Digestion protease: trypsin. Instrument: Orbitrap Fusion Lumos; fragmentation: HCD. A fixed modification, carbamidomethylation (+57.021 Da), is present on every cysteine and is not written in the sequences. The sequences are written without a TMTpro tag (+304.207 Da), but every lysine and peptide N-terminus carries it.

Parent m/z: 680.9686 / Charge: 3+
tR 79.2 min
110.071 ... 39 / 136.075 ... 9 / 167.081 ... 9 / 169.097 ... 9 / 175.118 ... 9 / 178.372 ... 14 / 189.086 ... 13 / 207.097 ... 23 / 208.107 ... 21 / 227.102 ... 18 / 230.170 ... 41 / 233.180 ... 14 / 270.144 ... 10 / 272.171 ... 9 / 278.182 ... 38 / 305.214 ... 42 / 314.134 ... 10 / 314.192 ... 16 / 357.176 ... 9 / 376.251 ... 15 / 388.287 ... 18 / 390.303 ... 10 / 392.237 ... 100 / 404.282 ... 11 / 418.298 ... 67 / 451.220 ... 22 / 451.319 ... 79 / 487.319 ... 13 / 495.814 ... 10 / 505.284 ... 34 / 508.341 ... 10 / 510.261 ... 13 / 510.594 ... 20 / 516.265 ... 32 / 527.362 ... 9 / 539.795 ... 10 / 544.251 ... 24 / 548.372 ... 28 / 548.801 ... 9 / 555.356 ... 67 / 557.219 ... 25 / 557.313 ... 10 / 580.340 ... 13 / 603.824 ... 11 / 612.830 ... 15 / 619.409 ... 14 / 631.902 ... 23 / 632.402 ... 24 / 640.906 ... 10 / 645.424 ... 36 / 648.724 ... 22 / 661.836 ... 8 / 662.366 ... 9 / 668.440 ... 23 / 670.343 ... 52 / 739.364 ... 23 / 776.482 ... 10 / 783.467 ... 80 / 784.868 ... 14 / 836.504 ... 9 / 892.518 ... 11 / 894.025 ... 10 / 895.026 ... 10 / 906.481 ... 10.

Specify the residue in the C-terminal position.
Serine (S)

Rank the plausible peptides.
IHIDPESQDCS(+79.97)PATS
Confidence: 98%

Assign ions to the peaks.
y2 207.10, b1 418.30, b2 555.36, b2++ 278.18, b3 668.44, b4 783.47, b4++ 392.24, b6++ 505.28, b7++ 548.80, b8++ 612.83, b9++ 670.34, y2-H2O 189.09, y4-H2O 357.18, b7-H2O++ 539.80, b8-H2O++ 603.82, b9-NH3++ 661.84, b11-H3PO4++ 784.87, a1 390.30, a2 527.36, int(PA) 169.10, int(PE) 227.10, int(PAT) 270.14, int(PES) 314.13, int(PESQD) 557.22, imm. H 110.07, cleaved tag 305.21